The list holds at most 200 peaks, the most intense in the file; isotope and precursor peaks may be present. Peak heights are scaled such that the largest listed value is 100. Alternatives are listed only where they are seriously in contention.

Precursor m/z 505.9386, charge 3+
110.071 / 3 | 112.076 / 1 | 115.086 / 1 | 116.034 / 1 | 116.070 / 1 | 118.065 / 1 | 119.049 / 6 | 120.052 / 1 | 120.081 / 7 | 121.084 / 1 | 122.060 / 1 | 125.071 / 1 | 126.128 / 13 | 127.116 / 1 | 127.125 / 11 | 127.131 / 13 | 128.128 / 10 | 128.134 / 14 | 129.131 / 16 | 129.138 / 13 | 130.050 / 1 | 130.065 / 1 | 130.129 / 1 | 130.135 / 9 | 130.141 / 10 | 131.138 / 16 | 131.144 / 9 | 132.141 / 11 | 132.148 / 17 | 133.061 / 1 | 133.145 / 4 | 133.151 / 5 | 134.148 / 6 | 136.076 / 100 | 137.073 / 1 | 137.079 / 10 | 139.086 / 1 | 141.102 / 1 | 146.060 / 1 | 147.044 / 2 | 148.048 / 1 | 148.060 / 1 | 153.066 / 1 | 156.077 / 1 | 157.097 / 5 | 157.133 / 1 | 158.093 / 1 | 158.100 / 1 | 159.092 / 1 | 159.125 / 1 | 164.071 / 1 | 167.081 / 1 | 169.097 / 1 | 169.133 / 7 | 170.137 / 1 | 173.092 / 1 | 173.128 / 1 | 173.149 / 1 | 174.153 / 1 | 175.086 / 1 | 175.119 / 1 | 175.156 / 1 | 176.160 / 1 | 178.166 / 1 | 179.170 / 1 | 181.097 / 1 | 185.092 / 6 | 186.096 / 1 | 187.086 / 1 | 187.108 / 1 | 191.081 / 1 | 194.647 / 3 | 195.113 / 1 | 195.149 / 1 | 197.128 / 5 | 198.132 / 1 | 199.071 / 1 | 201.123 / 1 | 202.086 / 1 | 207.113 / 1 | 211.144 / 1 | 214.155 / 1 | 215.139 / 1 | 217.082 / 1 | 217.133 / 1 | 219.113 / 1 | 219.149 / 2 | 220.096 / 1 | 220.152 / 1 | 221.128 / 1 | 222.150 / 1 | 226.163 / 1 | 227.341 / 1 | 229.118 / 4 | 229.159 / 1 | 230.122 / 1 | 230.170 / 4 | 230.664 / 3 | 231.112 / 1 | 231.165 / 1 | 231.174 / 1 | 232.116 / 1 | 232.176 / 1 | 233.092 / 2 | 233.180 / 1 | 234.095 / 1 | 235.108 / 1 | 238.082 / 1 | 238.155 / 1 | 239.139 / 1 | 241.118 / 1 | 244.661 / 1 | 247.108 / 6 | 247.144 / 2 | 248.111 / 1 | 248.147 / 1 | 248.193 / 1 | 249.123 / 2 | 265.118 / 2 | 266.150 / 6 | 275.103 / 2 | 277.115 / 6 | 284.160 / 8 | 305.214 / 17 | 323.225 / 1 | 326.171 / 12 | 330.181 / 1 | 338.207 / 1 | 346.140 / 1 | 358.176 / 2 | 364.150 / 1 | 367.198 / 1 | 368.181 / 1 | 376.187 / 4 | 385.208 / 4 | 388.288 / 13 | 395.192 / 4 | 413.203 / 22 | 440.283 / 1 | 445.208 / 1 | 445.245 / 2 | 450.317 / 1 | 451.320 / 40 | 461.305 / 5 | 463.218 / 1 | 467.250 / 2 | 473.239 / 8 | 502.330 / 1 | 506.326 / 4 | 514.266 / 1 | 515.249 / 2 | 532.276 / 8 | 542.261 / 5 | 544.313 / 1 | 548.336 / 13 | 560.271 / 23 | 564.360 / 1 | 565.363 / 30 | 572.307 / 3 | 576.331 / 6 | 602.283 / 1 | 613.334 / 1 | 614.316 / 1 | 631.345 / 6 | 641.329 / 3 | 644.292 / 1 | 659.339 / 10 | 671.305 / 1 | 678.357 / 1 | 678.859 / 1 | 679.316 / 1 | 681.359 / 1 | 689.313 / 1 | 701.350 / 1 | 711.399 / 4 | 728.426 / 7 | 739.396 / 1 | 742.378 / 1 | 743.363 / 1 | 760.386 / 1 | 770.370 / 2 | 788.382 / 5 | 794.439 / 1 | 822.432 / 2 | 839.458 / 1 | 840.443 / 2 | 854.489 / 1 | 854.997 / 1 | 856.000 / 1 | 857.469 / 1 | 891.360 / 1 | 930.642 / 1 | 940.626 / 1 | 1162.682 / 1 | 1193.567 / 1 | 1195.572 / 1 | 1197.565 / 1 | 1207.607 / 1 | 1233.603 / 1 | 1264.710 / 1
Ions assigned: 120.081 immonium F | 121.084 immonium F 13C | 126.128 reporter ion | 127.125 reporter ion | 127.131 reporter ion | 128.128 reporter ion | 128.134 reporter ion | 129.131 reporter ion | 129.138 reporter ion | 130.129 reporter ion | 130.135 reporter ion | 130.141 reporter ion | 131.138 reporter ion | 131.144 reporter ion | 132.141 reporter ion | 132.148 reporter ion | 133.145 reporter ion | 133.151 reporter ion | 134.148 reporter ion | 136.076 immonium Y | 137.079 immonium Y 13C | 157.097 a2 | 158.100 a2 13C | 167.081 b2-H2O | 169.133 int. PV-CO | 170.137 int. PV-CO 13C | 185.092 b2 | 186.096 b2 13C | 197.128 int. PV | 198.132 int. PV 13C | 201.123 int. VE-CO | 219.149 int. FV-CO | 220.152 int. FV-CO 13C | 226.163 y1^2 | 229.118 int. VE | 230.122 int. VE 13C | 247.144 int. FV | 248.147 int. FV 13C | 266.150 b3-H2O | 284.160 b3 | 305.214 whole tag | 326.171 int. PVE | 358.176 int. VEF-H2O | 376.187 int. VEF | 385.208 a4 | 395.192 b4-H2O | 413.203 b4 | 451.320 y1 | 473.239 int. PVEF | 532.276 a5 | 542.261 b5-H2O | 548.336 y2-NH3 | 560.271 b5 | 565.363 y2 | 572.307 int. PVEFV | 631.345 a6 | 641.329 b6-H2O | 659.339 b6 | 701.350 int. PVEFVE | 711.399 y3-NH3 | 728.426 y3 | 760.386 a7 | 770.370 b7-H2O | 788.382 b7 | 839.458 y4-H2O | 840.443 y4-NH3 | 857.469 y4
Ranked matches:
  SPVEFVEYNK(tmtpro) (almost certain)
Modified residues: a TMTpro tag on K10
Theoretical neutral mass: 1514.7941 Da
Precursor error: -0.1 ppm
Intensity explained: 82%
Bond coverage: 8 of 9
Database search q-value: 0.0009
Protein: 1-phosphatidylinositol 4,5-bisphosphate phosphodiesterase beta-1 (Plcb1, P10687)
Protein positions: 582-591
Neutral mass: 1514.794 Da
Residues the ladder does not order: S1-P2

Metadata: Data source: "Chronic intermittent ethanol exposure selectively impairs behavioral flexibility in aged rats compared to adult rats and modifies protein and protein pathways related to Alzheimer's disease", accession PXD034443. Sampled organism(s): Rattus norvegicus. Recorded for this sample: material: hippocampus; time: young adult (8 weeks old at start); tmt mix: ethanol gavage and water gavage rats; fraction: 15. The proteins had been digested by trypsin. The measurements were made on Q Exactive HF.